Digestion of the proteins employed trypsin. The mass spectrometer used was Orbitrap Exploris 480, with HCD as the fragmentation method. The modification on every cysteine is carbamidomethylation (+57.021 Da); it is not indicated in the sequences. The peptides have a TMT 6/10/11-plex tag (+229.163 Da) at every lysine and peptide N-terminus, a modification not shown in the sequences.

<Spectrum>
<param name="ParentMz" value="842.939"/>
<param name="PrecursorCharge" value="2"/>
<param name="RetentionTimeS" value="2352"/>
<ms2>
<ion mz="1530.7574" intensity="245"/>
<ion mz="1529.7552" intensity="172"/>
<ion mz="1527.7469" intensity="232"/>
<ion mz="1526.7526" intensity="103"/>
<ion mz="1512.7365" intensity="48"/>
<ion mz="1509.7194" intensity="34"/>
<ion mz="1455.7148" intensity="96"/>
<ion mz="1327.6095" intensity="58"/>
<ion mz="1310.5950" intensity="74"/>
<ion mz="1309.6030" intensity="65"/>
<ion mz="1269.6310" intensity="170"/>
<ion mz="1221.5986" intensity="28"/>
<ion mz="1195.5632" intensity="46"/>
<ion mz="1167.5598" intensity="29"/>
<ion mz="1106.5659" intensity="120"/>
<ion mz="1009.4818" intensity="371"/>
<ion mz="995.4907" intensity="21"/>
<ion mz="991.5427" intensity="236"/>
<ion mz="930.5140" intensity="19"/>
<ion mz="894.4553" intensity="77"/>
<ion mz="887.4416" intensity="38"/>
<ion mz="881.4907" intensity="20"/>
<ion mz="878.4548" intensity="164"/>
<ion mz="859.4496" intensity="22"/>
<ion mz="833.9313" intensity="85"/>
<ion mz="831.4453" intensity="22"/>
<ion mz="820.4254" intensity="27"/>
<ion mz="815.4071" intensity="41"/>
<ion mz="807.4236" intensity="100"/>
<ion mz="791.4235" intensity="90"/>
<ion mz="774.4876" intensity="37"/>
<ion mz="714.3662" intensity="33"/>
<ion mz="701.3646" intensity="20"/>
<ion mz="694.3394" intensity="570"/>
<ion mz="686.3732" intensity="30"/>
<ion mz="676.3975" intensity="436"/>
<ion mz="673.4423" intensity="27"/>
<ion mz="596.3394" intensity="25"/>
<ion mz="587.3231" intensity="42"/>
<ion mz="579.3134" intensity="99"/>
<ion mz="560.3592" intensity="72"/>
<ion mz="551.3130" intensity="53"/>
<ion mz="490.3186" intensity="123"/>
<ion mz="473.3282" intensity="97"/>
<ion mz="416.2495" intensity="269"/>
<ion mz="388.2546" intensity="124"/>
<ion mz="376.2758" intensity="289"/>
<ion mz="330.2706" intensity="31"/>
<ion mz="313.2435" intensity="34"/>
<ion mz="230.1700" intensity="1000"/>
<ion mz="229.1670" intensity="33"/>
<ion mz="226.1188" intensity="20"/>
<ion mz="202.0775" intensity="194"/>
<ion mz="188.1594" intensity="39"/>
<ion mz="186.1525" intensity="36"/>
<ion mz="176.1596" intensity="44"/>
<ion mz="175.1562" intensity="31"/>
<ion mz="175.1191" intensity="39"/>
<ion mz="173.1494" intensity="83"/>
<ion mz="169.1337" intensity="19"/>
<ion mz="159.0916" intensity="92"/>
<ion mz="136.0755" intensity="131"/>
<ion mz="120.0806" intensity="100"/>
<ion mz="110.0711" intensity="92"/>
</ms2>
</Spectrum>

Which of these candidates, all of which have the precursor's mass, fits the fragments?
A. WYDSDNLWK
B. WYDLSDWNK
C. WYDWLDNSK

Choose B, WYDLSDWNK. Match counts for b and y ions: 8 for A, 16 for B and 8 for C.

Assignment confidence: confident, 99%
Labelled peaks:
230.1700,tag ion
694.3394,b3
676.3975,y3
1009.4818,b6
376.2758,y1
416.2495,b1
991.5427,y6
1269.6310,y8
878.4548,y5
136.0755,imm. Y
388.2546,a1
490.3186,y2
1106.5659,y7
807.4236,b4
579.3134,b2
159.0916,imm. W
791.4235,y4
833.9313,prec-18^2
894.4553,b5
1310.5950,b8 13C
1309.6030,b8
551.3130,a2
1195.5632,b7
1167.5598,a7